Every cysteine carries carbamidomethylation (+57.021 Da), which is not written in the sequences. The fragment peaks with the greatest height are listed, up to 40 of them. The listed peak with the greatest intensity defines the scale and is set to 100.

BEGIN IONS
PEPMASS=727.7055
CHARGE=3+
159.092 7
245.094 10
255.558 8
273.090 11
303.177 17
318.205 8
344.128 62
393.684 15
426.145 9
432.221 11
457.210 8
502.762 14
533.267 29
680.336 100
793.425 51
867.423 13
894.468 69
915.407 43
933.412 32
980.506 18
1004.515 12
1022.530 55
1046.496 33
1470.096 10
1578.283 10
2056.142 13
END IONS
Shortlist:
1) QGPCFLTELIQTIFTEQR [0.99]
Modified residues: only the fixed ones | Elemental formula: C97H153N25O30S | Mass error: +0.5 ppm | Intensity explained: 71% | Bonds covered: 9 of 17 | Taxon: Nematostella vectensis | Stretches of unproven order: Q1-E8, Q17-R18
Labelled peaks:
303.177  y2
432.221  y3
533.267  y4
680.336  y5
793.425  y6
894.468  y7
1022.530  y8
933.412  b8
1046.496  b9
1004.515  y8-H2O
502.762  y8-H2O^2
426.145  b4-NH3
915.407  b8-H2O

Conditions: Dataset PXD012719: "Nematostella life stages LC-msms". Sample source (organism): Nematostella vectensis. Digestion of the proteins employed trypsin. The experiment used Q Exactive as its mass spectrometer. Fragments with a clear isotope pattern were recalculated as singly charged ions.